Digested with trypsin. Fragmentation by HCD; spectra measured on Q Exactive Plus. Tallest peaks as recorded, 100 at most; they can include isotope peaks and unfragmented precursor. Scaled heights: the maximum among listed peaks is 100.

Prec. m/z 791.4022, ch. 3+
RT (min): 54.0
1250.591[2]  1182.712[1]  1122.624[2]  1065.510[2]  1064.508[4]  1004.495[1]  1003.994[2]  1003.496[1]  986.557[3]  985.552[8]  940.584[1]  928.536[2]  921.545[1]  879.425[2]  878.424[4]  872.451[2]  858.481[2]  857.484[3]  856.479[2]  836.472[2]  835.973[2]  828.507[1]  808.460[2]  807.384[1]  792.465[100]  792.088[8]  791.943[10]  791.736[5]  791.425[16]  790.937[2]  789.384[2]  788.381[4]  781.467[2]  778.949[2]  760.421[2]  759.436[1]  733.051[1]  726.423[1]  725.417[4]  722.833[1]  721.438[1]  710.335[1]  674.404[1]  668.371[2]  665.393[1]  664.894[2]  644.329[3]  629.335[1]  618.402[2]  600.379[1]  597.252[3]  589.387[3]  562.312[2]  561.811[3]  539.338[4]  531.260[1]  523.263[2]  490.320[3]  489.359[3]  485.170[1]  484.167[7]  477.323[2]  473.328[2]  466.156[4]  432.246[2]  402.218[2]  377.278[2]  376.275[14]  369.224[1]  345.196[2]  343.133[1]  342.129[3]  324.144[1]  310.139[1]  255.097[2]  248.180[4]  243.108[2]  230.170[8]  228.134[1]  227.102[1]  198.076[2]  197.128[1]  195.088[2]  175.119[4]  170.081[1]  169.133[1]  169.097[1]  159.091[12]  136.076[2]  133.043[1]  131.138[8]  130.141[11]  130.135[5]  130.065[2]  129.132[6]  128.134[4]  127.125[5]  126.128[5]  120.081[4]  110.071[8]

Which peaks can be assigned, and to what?
mz,ion
376.275,y1
489.359,y2
618.402,y3
781.467,y4
928.536,y5
985.552,y6
1122.624,y7
561.811,y7^2
432.246,b2
644.329,b4
807.384,b5
878.424,b6
1064.508,b7
1250.591,b8
722.833,b10^2
110.071,immonium H
120.081,immonium F
136.076,immonium Y
159.091,immonium W
230.170,tag ion
126.128,reporter ion
127.125,reporter ion
128.134,reporter ion
129.132,reporter ion
130.135,reporter ion
130.141,reporter ion
131.138,reporter ion
377.278,y1 13C
562.312,y7^2 13C
879.425,b6 13C
986.557,y6 13C
1065.510,b7 13C

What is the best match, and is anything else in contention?
(tmt)-MAPDYAWWHGFYELK(tmt)
Probability: 99%
Also possible: none found